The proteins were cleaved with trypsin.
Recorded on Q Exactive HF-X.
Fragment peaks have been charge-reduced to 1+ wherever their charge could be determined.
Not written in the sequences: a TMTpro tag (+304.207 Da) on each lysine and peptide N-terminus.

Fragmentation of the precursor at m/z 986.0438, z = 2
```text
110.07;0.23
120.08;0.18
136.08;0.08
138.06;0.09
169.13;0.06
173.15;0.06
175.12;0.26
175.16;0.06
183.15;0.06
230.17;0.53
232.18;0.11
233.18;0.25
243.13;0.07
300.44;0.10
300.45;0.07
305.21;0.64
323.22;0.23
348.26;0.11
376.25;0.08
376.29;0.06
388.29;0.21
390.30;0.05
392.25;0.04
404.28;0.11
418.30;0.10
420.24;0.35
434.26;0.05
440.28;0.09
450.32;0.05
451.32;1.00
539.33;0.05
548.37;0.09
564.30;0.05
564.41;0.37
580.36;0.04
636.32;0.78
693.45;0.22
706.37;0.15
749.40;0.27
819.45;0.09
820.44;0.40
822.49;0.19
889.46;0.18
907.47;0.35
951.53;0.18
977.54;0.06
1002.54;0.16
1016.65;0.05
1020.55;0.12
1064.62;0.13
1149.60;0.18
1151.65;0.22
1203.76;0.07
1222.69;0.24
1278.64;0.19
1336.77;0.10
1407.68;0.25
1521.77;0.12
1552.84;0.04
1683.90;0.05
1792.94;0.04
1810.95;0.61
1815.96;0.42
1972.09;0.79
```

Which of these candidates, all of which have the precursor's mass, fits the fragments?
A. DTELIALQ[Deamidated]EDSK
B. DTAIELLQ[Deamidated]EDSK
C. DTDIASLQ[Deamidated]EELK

DTDIASLQ[Deamidated]EELK, choice C.

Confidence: almost certain, 99%
Peak annotations:
y1 451.32
b3 636.32
intact tag 305.21
b5 820.44
y2 564.41
b6 907.47
b1 420.24
b4 749.40
b10 1407.68
y8 1222.69
y3 693.45
y7 1151.65
y4 822.49
b9 1278.64
b6-H2O 889.46
b8 1149.60
y5 951.53
b7-H2O 1002.54
y6 1064.62
b7 1020.55
internal LQ[Deamidated] 243.13
precursor-NH3++ 977.54
a1 392.25